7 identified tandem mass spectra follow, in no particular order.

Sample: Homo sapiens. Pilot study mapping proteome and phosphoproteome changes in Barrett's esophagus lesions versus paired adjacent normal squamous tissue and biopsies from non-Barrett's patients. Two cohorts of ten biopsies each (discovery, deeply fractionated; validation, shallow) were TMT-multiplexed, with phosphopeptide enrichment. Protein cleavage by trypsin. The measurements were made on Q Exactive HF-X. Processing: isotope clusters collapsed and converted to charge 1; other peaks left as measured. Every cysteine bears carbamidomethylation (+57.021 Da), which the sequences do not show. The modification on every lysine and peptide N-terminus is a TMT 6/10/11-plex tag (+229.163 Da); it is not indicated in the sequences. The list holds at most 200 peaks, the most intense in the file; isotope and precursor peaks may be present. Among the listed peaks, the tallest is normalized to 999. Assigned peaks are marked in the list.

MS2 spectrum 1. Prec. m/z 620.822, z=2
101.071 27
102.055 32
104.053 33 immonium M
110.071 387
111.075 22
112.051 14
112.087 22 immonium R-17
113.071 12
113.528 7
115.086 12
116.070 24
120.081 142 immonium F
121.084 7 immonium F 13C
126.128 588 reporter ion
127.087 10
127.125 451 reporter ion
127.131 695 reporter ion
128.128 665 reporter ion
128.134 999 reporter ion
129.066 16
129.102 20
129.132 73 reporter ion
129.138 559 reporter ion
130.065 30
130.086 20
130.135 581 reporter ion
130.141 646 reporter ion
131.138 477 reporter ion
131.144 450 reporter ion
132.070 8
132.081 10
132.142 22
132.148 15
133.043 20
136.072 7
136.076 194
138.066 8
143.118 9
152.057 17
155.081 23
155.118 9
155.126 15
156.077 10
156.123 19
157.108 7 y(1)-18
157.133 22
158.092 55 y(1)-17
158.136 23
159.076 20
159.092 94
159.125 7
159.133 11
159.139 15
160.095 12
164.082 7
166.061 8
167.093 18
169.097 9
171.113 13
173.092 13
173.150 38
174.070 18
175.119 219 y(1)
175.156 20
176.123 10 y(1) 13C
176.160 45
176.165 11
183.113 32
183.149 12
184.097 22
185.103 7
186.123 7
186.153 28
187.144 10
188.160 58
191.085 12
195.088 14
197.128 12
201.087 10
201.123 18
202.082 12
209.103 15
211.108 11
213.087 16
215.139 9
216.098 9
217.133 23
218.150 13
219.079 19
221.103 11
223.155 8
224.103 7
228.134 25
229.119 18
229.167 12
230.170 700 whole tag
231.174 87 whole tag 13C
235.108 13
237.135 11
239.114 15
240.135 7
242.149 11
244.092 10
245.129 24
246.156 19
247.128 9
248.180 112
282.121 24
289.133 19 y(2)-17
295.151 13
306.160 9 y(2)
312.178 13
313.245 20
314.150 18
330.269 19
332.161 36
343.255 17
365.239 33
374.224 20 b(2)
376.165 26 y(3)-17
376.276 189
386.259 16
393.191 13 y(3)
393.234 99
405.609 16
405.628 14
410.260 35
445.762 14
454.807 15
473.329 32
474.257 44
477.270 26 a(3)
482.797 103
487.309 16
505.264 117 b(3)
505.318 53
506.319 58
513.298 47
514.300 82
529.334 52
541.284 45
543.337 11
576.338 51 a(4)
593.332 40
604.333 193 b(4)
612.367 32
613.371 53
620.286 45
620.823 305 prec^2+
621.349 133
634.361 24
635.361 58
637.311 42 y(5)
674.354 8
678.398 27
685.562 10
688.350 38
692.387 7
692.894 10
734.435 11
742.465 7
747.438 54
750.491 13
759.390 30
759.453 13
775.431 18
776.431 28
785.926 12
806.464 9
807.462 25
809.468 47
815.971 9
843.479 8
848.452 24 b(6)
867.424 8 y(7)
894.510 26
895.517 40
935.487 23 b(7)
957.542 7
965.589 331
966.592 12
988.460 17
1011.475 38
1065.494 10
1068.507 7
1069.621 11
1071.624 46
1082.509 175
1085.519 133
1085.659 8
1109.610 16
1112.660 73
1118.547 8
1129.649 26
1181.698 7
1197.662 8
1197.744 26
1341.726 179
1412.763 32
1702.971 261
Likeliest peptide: GSMVPFSMR - 0.98
Formula: C51[13C]4H90N13[15N]O14S2
Protein's organism: Homo sapiens

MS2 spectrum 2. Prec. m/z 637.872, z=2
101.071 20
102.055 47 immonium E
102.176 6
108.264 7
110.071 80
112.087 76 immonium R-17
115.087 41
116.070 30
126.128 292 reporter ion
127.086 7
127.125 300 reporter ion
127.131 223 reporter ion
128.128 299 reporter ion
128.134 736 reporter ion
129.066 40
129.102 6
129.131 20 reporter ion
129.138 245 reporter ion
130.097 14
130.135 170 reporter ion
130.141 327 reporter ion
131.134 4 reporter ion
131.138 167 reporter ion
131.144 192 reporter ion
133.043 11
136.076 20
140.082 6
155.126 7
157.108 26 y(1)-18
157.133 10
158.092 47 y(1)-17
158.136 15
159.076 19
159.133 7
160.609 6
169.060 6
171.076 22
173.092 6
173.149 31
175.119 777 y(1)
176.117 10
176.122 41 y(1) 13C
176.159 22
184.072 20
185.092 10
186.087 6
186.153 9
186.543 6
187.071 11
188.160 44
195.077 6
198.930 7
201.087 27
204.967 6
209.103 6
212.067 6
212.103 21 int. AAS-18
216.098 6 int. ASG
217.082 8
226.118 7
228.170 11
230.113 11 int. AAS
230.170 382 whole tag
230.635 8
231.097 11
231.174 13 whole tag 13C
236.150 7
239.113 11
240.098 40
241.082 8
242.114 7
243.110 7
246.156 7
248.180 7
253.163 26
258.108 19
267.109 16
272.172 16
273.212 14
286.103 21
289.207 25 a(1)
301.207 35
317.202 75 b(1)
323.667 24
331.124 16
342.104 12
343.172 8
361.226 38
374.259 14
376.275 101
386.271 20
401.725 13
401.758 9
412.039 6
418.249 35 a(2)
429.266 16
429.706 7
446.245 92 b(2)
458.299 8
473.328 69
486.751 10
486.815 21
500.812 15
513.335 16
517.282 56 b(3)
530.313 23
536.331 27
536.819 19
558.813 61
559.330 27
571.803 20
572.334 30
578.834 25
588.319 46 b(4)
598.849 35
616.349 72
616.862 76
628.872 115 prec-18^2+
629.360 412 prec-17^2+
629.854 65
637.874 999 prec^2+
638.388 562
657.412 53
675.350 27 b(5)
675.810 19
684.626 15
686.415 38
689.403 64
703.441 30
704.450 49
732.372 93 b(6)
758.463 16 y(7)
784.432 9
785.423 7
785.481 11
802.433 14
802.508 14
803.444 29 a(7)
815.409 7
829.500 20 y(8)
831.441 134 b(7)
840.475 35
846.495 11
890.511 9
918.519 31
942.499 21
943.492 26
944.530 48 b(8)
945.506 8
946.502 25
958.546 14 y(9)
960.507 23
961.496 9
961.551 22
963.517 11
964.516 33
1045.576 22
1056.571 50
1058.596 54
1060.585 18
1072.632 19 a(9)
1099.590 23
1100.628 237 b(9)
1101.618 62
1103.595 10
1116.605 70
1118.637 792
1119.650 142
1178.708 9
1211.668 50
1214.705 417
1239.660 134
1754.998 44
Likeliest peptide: SEAASGVLRR - 0.99
Formula: C50[13C]4H96N17[15N]O17
Protein's organism: Homo sapiens

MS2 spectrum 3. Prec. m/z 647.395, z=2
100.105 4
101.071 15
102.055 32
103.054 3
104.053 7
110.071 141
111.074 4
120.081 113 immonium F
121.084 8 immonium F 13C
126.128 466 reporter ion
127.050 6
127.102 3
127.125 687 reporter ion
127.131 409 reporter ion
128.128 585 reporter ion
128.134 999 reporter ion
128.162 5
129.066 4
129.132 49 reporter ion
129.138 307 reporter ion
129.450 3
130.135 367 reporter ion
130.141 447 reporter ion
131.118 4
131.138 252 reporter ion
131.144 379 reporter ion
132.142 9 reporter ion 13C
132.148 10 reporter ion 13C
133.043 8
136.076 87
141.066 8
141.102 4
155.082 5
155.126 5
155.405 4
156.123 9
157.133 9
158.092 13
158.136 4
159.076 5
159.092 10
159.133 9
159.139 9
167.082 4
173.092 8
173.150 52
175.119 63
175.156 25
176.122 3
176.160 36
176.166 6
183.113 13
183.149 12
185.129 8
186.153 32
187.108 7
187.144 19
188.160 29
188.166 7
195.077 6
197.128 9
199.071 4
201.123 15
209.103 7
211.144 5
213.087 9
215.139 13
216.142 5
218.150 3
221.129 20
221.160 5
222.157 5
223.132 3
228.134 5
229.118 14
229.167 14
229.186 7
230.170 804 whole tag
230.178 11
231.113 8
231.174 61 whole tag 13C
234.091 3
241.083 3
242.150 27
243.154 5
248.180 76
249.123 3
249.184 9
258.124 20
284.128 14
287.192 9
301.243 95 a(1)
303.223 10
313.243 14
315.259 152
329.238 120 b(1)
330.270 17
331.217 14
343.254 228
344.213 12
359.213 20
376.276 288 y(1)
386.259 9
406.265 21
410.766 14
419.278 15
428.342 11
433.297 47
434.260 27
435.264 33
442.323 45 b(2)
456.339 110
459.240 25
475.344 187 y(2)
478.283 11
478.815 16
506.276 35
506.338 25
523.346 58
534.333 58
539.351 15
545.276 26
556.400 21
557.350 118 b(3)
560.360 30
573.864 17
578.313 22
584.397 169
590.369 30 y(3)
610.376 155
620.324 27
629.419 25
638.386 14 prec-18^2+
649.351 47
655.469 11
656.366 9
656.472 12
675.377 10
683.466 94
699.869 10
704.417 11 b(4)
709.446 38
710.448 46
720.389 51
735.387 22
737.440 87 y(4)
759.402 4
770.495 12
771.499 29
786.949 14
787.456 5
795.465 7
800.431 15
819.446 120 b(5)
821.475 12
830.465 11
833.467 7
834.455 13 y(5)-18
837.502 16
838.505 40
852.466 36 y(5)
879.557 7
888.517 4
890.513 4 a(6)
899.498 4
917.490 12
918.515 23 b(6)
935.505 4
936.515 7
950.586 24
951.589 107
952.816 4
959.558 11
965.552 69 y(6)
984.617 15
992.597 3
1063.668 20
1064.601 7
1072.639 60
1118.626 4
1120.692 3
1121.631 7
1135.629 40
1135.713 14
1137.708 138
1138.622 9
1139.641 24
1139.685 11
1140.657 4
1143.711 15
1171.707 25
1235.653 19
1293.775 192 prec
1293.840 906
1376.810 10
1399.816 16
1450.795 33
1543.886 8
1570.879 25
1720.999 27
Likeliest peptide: VLDFDVK - 0.99
Formula: C55[13C]8H102N10[15N]2O16
Protein's organism: Homo sapiens

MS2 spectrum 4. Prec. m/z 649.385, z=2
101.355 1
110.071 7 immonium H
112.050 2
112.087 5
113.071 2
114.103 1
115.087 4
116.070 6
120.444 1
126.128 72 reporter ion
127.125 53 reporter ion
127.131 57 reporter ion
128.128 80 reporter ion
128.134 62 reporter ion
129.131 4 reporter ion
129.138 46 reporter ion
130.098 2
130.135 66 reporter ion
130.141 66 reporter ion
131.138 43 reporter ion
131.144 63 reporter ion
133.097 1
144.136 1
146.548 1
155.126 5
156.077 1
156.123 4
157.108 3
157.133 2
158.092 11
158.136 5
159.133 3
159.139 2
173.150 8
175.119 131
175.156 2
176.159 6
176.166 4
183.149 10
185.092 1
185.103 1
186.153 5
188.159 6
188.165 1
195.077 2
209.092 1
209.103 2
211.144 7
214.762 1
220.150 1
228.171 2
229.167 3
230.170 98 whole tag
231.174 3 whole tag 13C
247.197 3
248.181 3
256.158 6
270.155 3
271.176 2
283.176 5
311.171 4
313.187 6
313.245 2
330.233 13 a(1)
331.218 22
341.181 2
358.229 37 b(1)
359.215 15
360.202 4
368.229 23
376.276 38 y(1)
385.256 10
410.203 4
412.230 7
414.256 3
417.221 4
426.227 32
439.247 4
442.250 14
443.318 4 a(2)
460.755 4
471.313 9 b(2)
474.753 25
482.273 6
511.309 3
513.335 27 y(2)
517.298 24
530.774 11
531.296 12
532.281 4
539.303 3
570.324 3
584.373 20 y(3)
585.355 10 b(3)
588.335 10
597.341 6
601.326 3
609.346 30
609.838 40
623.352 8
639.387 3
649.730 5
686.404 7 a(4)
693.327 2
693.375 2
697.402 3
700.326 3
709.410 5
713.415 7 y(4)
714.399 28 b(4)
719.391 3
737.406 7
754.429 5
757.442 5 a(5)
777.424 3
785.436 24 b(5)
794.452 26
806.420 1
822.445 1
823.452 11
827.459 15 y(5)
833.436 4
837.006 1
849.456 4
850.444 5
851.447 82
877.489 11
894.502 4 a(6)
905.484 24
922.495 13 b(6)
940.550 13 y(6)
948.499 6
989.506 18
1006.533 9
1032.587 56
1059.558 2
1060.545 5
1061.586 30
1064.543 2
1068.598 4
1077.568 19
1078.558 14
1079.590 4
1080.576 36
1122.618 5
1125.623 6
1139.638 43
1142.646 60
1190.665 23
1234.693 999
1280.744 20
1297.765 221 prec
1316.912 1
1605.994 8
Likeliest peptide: QLNEAHK - 0.90
Formula: C51[13C]8H98N14[15N]2O16
Protein's organism: Homo sapiens

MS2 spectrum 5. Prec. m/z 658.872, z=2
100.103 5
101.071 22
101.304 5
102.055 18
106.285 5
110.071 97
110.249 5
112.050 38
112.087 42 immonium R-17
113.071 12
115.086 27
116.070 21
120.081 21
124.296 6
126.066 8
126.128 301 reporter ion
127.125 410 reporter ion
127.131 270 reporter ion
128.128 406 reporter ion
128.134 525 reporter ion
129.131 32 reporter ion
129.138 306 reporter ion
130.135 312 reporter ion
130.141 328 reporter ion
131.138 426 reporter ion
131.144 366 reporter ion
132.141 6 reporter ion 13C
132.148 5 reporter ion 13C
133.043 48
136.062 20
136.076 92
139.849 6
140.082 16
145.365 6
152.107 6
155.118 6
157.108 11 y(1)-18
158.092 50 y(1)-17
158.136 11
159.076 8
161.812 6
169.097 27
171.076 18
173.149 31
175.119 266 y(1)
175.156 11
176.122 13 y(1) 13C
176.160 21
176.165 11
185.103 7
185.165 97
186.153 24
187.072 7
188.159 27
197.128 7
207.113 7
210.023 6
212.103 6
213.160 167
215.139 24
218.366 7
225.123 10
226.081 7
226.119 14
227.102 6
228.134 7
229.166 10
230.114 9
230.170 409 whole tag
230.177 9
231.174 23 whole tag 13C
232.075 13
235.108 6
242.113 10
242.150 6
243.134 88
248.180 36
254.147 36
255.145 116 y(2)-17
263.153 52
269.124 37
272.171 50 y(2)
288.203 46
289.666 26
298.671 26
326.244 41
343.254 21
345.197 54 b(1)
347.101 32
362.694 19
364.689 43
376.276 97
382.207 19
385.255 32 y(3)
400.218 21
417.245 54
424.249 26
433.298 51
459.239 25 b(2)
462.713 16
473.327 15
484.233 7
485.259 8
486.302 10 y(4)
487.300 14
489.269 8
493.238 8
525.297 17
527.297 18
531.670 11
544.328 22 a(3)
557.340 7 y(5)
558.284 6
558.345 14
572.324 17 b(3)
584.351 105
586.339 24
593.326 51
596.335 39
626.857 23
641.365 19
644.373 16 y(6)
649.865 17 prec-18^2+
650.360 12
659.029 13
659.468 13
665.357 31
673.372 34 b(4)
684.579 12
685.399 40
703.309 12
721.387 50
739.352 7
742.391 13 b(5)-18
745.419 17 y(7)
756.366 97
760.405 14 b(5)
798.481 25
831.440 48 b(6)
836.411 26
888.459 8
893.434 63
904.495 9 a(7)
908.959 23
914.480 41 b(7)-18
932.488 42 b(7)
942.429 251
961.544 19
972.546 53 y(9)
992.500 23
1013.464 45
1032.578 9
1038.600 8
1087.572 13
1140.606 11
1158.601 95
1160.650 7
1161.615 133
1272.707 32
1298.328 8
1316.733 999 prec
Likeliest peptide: DNLTSATLPR - 0.99
Formula: C53[13C]4H98N15[15N]O19
Protein's organism: Homo sapiens

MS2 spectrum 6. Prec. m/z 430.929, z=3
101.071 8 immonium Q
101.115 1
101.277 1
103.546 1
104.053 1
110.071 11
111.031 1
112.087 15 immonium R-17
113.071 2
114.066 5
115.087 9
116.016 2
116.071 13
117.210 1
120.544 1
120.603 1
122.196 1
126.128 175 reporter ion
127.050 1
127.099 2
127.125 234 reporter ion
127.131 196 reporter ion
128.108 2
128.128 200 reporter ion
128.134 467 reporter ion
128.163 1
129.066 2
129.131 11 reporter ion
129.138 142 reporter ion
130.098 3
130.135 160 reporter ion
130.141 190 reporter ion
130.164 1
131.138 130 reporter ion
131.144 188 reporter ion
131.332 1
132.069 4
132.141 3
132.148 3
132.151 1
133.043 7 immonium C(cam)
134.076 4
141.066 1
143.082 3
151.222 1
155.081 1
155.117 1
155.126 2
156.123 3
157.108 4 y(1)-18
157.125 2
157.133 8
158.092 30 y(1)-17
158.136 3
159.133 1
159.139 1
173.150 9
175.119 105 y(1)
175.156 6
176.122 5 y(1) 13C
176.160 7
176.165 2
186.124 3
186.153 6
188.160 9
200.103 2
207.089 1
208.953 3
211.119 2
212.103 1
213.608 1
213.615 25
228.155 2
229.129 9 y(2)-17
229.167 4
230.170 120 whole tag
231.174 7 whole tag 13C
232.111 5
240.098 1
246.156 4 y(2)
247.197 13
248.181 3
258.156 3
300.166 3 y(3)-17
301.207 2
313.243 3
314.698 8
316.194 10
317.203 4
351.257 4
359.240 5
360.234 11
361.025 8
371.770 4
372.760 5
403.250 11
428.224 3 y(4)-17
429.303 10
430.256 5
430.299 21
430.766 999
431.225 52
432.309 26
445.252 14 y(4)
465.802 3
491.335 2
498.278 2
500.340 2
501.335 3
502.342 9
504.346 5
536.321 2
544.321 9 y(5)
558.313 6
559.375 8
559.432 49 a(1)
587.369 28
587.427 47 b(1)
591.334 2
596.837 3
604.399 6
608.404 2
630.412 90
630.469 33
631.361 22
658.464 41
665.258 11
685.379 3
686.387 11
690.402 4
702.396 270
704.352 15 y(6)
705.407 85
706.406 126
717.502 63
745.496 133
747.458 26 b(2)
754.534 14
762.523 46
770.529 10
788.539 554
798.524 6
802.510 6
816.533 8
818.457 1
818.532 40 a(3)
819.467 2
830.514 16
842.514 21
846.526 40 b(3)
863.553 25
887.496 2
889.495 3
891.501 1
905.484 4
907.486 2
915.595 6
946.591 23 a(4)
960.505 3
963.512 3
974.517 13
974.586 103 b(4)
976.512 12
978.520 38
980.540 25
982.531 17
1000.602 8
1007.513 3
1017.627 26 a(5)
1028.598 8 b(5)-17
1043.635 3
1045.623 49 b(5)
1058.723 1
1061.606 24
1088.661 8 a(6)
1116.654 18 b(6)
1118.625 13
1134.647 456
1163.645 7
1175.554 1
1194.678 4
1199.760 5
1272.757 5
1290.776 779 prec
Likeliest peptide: KCVQAAR - 0.90
Formula: C49[13C]8H101N15[15N]2O14S
Protein's organism: Homo sapiens

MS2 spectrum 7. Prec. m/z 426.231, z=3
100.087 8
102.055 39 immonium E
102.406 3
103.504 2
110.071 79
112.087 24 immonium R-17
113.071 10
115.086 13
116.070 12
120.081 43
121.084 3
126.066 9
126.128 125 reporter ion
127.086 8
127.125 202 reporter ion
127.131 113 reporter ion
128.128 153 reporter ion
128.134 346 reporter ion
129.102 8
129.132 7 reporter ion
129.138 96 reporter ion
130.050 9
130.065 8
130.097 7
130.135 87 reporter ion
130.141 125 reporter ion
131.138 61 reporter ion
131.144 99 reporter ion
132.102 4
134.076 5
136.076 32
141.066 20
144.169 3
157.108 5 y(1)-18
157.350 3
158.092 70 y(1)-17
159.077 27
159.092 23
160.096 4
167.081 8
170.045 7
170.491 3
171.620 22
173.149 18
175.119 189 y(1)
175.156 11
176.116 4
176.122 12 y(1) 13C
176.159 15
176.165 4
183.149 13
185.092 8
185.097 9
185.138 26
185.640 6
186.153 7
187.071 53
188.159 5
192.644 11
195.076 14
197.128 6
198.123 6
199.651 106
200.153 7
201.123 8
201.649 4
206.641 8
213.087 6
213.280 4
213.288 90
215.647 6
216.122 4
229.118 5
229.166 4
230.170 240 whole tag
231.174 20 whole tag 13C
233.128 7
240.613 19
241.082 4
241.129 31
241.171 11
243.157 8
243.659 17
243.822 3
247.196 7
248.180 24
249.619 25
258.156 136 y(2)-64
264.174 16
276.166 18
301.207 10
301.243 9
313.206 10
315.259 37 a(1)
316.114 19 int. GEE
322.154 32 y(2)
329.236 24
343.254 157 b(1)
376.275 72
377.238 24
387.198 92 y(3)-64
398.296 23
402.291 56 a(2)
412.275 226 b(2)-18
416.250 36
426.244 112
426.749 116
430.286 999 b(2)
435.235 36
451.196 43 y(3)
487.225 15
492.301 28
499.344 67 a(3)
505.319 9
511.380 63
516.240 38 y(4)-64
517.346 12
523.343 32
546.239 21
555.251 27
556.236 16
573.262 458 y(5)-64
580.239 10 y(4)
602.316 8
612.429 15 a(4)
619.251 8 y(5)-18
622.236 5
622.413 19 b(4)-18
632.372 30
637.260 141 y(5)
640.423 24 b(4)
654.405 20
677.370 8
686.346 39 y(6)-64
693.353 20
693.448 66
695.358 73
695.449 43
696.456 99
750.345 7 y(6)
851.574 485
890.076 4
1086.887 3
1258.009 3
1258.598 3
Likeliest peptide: LSPLGEEM[Oxidation]R - 0.99
Formula: C51[13C]4H94N13[15N]O18S
Protein's organism: Homo sapiens